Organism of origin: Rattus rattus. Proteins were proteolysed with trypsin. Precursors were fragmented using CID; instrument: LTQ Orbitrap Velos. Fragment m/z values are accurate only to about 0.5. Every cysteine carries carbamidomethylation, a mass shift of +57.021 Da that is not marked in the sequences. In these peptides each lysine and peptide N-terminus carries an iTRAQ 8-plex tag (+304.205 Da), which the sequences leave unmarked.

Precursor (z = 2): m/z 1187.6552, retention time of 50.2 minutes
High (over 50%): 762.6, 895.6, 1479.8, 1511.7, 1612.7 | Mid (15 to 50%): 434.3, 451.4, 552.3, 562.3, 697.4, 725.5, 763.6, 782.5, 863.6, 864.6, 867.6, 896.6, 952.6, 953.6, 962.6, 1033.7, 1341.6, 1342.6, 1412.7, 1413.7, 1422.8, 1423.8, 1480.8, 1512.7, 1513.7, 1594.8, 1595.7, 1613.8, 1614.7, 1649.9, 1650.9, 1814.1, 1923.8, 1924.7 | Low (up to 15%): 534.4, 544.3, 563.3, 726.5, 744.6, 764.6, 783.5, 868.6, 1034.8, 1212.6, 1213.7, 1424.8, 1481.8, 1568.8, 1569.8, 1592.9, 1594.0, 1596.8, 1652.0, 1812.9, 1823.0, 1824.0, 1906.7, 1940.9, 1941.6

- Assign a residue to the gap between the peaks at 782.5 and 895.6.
  With a residue mass of 113.1, leucine or isoleucine (L/I) matches the gap of 113.1.

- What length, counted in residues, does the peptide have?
  16 residues.

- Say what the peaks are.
  434.3,b1
451.4,y1
544.3,b2-H2O
552.3,y2
562.3,b2
563.3,b2 M+1
697.4,a3
725.5,b3
726.5,b3 M+1
744.6,y4-H2O
762.6,y4
763.6,y4 M+1
782.5,b4
783.5,b4 M+1
863.6,y5
864.6,y5 M+1
867.6,a5
895.6,b5
896.6,b5 M+1
952.6,b6
953.6,b6 M+1
962.6,y6
1033.7,y7
1034.8,y7 M+1
1212.6,b8
1213.7,b8 M+1
1341.6,b9
1342.6,b9 M+1
1412.7,b10
1413.7,b10 M+1
1422.8,y10
1423.8,y10 M+1
1479.8,y11
1480.8,y11 M+1
1511.7,b11
1512.7,b11 M+1
1592.9,y12
1594.8,b12-H2O
1612.7,b12
1613.8,b12 M+1
1649.9,y13
1650.9,y13 M+1
1812.9,y14
1823.0,b14
1824.0,b14 M+1
1940.9,y15

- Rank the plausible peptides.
  EQYGLGPYEAVTPLTK [99%]

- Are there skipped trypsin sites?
  No, none.

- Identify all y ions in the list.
  y1, y2, y4, y5, y6, y7, y10, y11, y12, y13, y14 and y15.